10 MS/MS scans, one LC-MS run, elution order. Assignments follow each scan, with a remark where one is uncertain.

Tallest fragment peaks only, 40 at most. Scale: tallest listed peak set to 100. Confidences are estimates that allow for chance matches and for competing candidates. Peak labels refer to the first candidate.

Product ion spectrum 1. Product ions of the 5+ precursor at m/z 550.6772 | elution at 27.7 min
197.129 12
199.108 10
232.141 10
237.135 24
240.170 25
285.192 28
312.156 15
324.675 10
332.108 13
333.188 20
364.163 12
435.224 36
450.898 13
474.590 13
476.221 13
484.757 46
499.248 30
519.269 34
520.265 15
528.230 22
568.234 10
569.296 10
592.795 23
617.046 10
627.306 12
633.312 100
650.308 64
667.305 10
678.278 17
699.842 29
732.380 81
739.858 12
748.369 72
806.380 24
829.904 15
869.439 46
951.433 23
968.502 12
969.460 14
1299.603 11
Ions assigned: 232.141 -> y2 | 333.188 -> y3 | 519.269 -> y4 | 633.312 -> y5 | 732.380 -> y6 | 869.439 -> y7 | 435.224 -> y7 2+ | 968.502 -> y8 | 484.757 -> y8 2+ | 592.795 -> y10 2+ | 1299.603 -> y11 | 650.308 -> y11 2+ | 699.842 -> y12 2+ | 748.369 -> y13 2+ | 499.248 -> y13 3+ | 829.904 -> y14 2+ | 739.858 -> y13-NH3 2+ | 197.129 -> internal PV | 237.135 -> internal VH | 312.156 -> internal PVD | 332.108 -> internal DTD | 364.163 -> internal PEH | 528.230 -> internal PVDTD
Match: VKPEHANEK(+58.01)YPVDTDVHVNWTGR [0.35] / VK(+58.01)PEHANEKYPVDTDVHVNWTGR [0.35]
Localization is not certain.

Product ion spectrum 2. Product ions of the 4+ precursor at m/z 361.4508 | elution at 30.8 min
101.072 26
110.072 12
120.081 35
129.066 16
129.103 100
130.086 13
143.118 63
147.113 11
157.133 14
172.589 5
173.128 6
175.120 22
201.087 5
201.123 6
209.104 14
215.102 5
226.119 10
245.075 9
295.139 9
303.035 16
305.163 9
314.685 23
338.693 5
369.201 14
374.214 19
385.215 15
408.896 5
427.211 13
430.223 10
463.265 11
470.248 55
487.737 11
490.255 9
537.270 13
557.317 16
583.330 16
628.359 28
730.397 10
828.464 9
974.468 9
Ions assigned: 175.120 -> y1 | 369.201 -> y2 | 470.248 -> y3 | 583.330 -> y4 | 730.397 -> y5 | 430.223 -> y6 2+ | 974.468 -> y7 | 487.737 -> y7 2+ | 537.270 -> y8 2+ | 129.066 -> b2 | 101.072 -> a2 | 110.072 -> Imm-H | 120.081 -> Imm-F
Match: GALKVDEFITH(+57.02)R [0.90]

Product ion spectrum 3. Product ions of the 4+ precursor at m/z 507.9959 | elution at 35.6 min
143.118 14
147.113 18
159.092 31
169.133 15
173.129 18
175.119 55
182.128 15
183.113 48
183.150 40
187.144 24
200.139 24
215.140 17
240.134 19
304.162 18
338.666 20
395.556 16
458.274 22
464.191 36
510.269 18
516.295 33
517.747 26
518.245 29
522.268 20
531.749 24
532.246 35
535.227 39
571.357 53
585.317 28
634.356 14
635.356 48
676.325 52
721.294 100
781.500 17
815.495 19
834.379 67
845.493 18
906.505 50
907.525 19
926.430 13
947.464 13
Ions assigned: 175.119 -> y1 | 304.162 -> y2 | 464.191 -> y3 | 535.227 -> y4 | 721.294 -> y6 | 834.379 -> y7 | 947.464 -> y8 | 531.749 -> b9-H2O 2+ | 532.246 -> b9-NH3 2+ | 200.139 -> a2 | 676.325 -> precursor 3+ | 159.092 -> Imm-W
Match: QVFWHSSAHILGEAC(+57.02)ER as its M+2 isotope [0.90]

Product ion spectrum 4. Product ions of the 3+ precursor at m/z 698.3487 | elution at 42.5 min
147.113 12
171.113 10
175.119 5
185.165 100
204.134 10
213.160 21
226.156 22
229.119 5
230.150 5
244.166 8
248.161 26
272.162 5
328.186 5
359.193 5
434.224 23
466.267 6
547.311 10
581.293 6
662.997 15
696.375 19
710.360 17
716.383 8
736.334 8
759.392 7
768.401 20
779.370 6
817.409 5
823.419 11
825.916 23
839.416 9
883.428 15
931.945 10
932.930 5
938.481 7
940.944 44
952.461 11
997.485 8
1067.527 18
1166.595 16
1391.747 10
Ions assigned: 147.113 -> y1 | 248.161 -> y2 | 434.224 -> y4 | 547.311 -> y5 | 839.416 -> y7 | 938.481 -> y8 | 1067.527 -> y9 | 1166.595 -> y10 | 1391.747 -> y12 | 696.375 -> y12 2+ | 768.401 -> y14 2+ | 825.916 -> y15 2+ | 883.428 -> y16 2+ | 940.944 -> y17 2+ | 997.485 -> y18 2+ | 213.160 -> b2 | 328.186 -> b3 | 230.150 -> y2-H2O | 359.193 -> y3-H2O | 759.392 -> y14-H2O 2+ | 817.409 -> y15-NH3 2+ | 931.945 -> y17-H2O 2+ | 185.165 -> a2 | 171.113 -> internal LG | 226.156 -> internal PK | 229.119 -> internal ID
Match: VIDDN(+0.98)GSPKVEVEYLGETK [0.99]

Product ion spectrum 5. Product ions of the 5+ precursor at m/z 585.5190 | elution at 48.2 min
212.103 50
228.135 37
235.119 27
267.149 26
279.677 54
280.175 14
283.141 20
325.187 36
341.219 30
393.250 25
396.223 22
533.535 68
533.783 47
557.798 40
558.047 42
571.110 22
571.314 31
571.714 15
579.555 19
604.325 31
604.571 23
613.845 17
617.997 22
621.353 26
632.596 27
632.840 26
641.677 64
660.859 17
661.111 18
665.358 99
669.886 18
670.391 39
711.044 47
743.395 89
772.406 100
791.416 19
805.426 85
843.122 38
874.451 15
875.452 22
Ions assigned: 279.677 -> y4 2+ | 621.353 -> y11 2+ | 791.416 -> y14 2+ | 617.997 -> y17 3+ | 641.677 -> y18 3+ | 665.358 -> y19 3+ | 711.044 -> y20 3+ | 743.395 -> y21 3+ | 772.406 -> y22 3+ | 805.426 -> y23 3+ | 843.122 -> y24 3+ | 571.110 -> y27 5+ | 283.141 -> b3 | 396.223 -> b4 | 212.103 -> internal PN | 228.135 -> internal NL | 235.119 -> internal PH | 325.187 -> internal PNL | 341.219 -> internal NLI | 571.314 -> y27 5+ isotope
Match: APNLIVSPHAAGGRPQDAEALIADNLRR as its M+1 isotope [0.45]

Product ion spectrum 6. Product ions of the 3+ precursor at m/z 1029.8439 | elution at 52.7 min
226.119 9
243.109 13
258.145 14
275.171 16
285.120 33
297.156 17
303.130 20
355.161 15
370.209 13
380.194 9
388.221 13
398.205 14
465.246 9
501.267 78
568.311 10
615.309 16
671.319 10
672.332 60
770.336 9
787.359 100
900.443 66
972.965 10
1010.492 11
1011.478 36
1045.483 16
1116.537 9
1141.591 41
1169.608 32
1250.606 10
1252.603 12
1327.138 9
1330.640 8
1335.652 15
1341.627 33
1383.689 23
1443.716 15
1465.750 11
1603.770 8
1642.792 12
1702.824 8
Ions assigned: 275.171 -> y2 | 501.267 -> y4 | 615.309 -> y5 | 672.332 -> y6 | 787.359 -> y7 | 900.443 -> y8 | 1141.591 -> y10 | 1383.689 -> y12 | 1642.792 -> y14 | 1250.606 -> y22 2+ | 1335.652 -> y24 2+ | 303.130 -> b4 | 1330.640 -> b14 | 1443.716 -> b15 | 1603.770 -> b16 | 1702.824 -> b17 | 972.965 -> b19 2+ | 258.145 -> y2-NH3 | 770.336 -> y7-NH3 | 1010.492 -> y9-H2O | 1011.478 -> y9-NH3 | 1116.537 -> y20-H2O 2+ | 1327.138 -> y24-NH3 2+ | 285.120 -> b4-H2O | 398.205 -> b5-H2O | 568.311 -> b7-H2O | 243.109 -> internal NQ | 355.161 -> internal PEQ | 370.209 -> internal QLQ
Match: ASGSIGLSYAAHSQLC(+57.02)VNQLQLN(+0.98)GNPEQK as its M+2 isotope [0.90]

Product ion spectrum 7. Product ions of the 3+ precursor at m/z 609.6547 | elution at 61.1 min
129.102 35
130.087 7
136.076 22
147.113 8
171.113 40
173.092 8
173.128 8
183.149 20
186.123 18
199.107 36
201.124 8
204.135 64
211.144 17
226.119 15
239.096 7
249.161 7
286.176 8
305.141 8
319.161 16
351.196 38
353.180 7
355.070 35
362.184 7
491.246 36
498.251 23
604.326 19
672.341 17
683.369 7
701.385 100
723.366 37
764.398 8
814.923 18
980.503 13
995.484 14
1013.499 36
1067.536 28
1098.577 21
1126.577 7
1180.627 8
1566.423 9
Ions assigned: no ion series assigned
Match: unassigned

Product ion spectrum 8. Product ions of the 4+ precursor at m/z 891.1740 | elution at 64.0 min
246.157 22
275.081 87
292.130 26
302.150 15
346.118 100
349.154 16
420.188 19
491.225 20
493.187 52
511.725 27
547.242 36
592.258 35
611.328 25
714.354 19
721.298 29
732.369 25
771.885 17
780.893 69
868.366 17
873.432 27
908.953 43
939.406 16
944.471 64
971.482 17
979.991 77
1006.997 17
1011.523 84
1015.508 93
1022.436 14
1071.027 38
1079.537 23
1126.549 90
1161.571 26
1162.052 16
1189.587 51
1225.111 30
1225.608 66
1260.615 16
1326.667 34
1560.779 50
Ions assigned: 246.157 -> y2 | 611.328 -> y5 | 1011.523 -> y9 | 1126.549 -> y10 | 1225.608 -> y11 | 1326.667 -> y12 | 732.369 -> y13 2+ | 1560.779 -> y14 | 780.893 -> y14 2+ | 873.432 -> y16 2+ | 908.953 -> y17 2+ | 944.471 -> y18 2+ | 979.991 -> y19 2+ | 1015.508 -> y20 2+ | 1079.537 -> y21 2+ | 1189.587 -> y23 2+ | 1260.615 -> y25 2+ | 275.081 -> b2 | 346.118 -> b3 | 493.187 -> b4 | 592.258 -> b5 | 721.298 -> b6 | 868.366 -> b7 | 939.406 -> b8 | 771.885 -> y14-H2O 2+ | 971.482 -> y19-NH3 2+ | 1006.997 -> y20-NH3 2+ | 1071.027 -> y21-NH3 2+ | 1022.436 -> b9-H2O | 292.130 -> internal YQ | 349.154 -> internal GYQ | 420.188 -> internal AGYQ
Match: NC(+57.02)AFVEFATAAGYQAAAAANPHTVN(+0.98)GETIHVEAR as its M+2 isotope [0.90]

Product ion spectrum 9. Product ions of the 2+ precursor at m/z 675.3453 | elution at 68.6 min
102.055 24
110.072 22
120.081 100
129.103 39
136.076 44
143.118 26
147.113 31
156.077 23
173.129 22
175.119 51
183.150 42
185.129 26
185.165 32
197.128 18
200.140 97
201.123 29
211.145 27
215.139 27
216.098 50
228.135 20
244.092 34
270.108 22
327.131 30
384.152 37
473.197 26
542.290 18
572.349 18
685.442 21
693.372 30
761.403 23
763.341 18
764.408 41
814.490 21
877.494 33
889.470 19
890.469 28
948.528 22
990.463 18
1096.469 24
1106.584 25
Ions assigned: 175.119 -> y1 | 693.372 -> y6 | 764.408 -> y7 | 877.494 -> y8 | 948.528 -> y9 | 1106.584 -> y11 | 244.092 -> b2 | 473.197 -> b5 | 384.152 -> b4-H2O | 216.098 -> a2 | 120.081 -> Imm-F
Match: (+57.02)-DASAALASFINGR [0.60] / D(+57.02)ASAALASFINGR [0.05]
Localization is not certain.

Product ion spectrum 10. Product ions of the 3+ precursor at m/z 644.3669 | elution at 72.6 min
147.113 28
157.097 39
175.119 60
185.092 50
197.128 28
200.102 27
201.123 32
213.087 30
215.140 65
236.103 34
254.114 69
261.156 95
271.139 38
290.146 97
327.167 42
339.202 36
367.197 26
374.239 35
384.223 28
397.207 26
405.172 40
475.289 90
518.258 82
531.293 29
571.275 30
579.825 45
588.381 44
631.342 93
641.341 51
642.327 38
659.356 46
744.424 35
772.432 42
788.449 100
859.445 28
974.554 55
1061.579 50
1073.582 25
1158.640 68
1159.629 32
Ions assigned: 147.113 -> y1 | 261.156 -> y2 | 374.239 -> y3 | 475.289 -> y4 | 588.381 -> y5 | 788.449 -> y7 | 974.554 -> y9 | 1061.579 -> y10 | 1158.640 -> y11 | 579.825 -> y11 2+ | 200.102 -> b2 | 271.139 -> b3 | 384.223 -> b4 | 531.293 -> b5 | 659.356 -> b7 | 772.432 -> b8 | 254.114 -> b3-NH3 | 367.197 -> b4-NH3 | 641.341 -> b7-H2O | 642.327 -> b7-NH3 | 157.097 -> internal PS-CO | 185.092 -> internal PS | 197.128 -> internal IT-H2O | 215.140 -> internal IT | 339.202 -> internal AGLP | 571.275 -> internal PSSVEA
Match: QAAIFAGLPSSVEAITINK as its M+1 isotope [0.99]

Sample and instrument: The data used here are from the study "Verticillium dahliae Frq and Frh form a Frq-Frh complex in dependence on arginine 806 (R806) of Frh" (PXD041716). In terms of species, the sample is from Verticillium dahliae JR2. Sample conditions: strain: JR2; material: mycelium; medium: simulated xylem medium (liquid); time: 2 days. Digestion enzyme: trypsin. Instrument used: Q Exactive HF. Fragmentation used: HCD.